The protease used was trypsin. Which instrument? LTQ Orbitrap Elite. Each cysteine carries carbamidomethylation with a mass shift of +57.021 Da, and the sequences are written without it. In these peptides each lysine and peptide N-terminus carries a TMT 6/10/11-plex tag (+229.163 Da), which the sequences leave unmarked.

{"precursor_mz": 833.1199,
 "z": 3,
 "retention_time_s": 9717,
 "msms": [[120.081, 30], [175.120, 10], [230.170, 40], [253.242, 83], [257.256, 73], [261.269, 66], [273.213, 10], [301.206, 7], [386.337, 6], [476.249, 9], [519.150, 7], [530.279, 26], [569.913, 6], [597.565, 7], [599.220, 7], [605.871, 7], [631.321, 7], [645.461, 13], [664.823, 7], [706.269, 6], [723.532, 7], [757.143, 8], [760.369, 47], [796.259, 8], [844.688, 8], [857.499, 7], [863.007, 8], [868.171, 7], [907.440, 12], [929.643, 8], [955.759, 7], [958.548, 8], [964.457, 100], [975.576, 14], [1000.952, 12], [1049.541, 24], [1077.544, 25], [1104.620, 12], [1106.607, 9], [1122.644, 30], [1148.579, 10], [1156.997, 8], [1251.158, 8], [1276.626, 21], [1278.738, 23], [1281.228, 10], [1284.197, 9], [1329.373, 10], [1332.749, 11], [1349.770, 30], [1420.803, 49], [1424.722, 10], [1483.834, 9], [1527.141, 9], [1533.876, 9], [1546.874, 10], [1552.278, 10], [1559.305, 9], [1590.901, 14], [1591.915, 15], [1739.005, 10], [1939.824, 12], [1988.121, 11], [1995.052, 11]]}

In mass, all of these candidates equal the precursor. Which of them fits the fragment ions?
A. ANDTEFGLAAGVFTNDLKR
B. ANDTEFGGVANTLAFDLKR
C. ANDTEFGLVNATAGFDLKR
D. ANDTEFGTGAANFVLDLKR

A

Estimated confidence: 99%
Assigned peaks: F immonium (120.08); y1 (175.12); intact tag (230.17); a1 (273.21); b1 (301.21); b3 (530.28); b4 (631.32); y3 (645.46); b5 (760.37); y5-NH3 (857.50); b6 (907.44); y6-NH3 (958.55); b7 (964.46); y6 (975.58); a8 (1049.54); b8 (1077.54); y7-H2O (1104.62); y7 (1122.64); b9 (1148.58); b11 (1276.63); y9 (1278.74); y10-NH3 (1332.75); y10 (1349.77); y11 (1420.80); y12 (1533.88); y13 (1590.90); y13 13C (1591.92)